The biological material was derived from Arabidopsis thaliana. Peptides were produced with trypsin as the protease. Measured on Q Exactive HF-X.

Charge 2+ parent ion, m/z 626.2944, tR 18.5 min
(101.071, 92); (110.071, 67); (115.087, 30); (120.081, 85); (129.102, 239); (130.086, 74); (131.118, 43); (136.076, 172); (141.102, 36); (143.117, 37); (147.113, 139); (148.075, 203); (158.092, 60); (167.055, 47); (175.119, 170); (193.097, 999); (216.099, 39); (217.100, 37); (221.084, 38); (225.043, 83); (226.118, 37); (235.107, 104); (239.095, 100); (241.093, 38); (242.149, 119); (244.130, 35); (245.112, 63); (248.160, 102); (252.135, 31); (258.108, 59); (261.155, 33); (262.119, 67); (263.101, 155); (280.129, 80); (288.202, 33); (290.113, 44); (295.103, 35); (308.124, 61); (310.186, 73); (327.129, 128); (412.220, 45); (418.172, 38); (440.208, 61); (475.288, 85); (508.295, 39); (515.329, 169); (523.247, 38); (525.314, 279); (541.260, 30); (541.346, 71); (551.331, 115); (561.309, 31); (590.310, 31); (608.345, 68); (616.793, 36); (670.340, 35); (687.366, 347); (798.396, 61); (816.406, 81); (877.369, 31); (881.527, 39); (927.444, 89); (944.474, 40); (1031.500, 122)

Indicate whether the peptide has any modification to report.
Yes. Mods: carbamidomethylation on the N-terminus.

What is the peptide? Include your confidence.
[Carbamidomethyl]-YSQEPDNITK
Conf.: probable
Other candidates: n/a

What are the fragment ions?
101.071,Q immonium
129.102,y1-H2O
130.086,y1-NH3
136.076,Y immonium
147.113,y1
193.097,a1
216.099,int SQ
248.160,y2
258.108,int QE
280.129,a2
290.113,b2-H2O
308.124,b2
327.129,int PDN
418.172,b3-H2O
475.288,y4
541.260,int PDNIT
590.310,y5
670.340,y6-NH3
687.366,y6
798.396,y7-H2O
816.406,y7
927.444,y8-NH3
944.474,y8
1031.500,y9

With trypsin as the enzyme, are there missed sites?
No missed cleavages.